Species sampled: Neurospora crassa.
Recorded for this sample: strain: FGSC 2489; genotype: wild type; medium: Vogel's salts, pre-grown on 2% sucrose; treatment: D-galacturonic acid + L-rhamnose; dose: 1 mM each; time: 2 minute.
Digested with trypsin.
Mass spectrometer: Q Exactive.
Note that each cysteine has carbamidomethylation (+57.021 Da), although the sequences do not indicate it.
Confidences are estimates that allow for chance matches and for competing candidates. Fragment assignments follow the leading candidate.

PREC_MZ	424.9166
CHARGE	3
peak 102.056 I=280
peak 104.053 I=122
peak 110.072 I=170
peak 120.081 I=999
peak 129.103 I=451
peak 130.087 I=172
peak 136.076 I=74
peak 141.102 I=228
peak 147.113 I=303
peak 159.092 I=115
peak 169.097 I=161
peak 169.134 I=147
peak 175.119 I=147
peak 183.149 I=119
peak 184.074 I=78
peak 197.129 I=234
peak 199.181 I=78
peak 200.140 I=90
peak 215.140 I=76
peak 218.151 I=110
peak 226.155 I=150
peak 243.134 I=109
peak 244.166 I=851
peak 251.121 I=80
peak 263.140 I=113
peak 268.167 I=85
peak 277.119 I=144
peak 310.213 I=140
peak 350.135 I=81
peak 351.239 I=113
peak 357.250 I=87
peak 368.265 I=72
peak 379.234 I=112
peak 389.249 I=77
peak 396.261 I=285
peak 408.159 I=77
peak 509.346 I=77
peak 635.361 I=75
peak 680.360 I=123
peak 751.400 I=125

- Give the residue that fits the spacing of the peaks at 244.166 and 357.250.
  The gap comes to 113.084. The residue that fits is leucine or isoleucine (L/I), residue mass 113.084.

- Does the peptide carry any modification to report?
  No, none.

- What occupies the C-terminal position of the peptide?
  It is lysine (K).

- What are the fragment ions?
  147.113: y1 +K, 244.166: y2 +P, 357.250: y3 +I, 635.361: y5 +FM, 200.140: b2 +KA, 396.261: b4 +PV, 509.346: b5 +I, 129.103: y1-H2O, 130.087: y1-NH3, 226.155: y2-H2O, 379.234: b4-NH3, 368.265: a4, 141.102: int. AP-CO, 169.097: int. AP, 169.134: int. PV-CO, 197.129: int. PV, 215.140: int. IE-CO, 243.134: int. IE, 268.167: int. APV, 277.119: int. EF, 310.213: int. PVI, 408.159: int. EFM, 102.056: Imm-E, 104.053: Imm-M, 120.081: Imm-F

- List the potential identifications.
  KAPVIEFMIPK
Certainty: firm
Also possible: none

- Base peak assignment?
  The ion at m/z 120.081 is Imm-F, corresponding to the immonium ion of phenylalanine.

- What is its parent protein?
  Nucleolar complex protein 4 (NCU00501, Q7SE72), residues 511 to 521.